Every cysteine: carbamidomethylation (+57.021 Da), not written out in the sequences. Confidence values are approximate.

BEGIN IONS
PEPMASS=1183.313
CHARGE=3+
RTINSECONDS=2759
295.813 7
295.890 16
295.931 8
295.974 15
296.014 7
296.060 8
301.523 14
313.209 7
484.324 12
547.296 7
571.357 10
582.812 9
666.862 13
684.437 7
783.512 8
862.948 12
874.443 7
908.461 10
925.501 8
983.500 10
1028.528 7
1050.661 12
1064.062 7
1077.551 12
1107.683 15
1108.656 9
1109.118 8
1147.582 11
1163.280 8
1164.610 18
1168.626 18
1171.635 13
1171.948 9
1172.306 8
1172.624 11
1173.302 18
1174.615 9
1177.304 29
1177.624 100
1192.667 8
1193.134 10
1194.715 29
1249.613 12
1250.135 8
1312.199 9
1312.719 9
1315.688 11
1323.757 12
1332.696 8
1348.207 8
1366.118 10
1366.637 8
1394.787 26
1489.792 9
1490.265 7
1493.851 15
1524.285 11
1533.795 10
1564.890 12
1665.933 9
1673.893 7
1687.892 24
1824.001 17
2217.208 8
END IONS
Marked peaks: 313.209 b2, 484.324 y4, 547.296 b12++, 571.357 y5, 582.812 b13++, 666.862 b15++, 684.437 y6, 783.512 y7, 862.948 b19++, 908.461 b10-NH3, 925.501 b10, 983.500 b22-H2O++, 1050.661 y10, 1077.551 b24++, 1107.683 y11, 1147.582 b13-NH3, 1164.610 b13, 1177.304 prec-H2O+++, 1177.624 b26++, 1192.667 y25++, 1194.715 y12, 1249.613 b28++, 1312.199 y28++, 1315.688 b15-NH3, 1323.757 y13, 1332.696 b15, 1394.787 y14, 1493.851 y15, 1524.285 b34-NH3++, 1564.890 y16, 1665.933 y17, 1687.892 y37-NH3++, 1824.001 y19
Best hit: RRPASAGSAAPAAPAPASHGTTAVAESGPVAVISPLVR - 90%
Mods: none | Chemical formula: C153H255N49O48 | Explained intensity: 63% | Backbone bonds with an ion: 18 of 37 | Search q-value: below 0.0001 | Precursor neutral mass: 3546.917 Da

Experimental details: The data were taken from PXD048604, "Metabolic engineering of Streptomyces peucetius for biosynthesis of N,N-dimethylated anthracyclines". Derived from Streptomyces peucetius subsp. caesius. Protease for the digest: trypsin. Note that the data were acquired on Q Exactive HF with HCD fragmentation.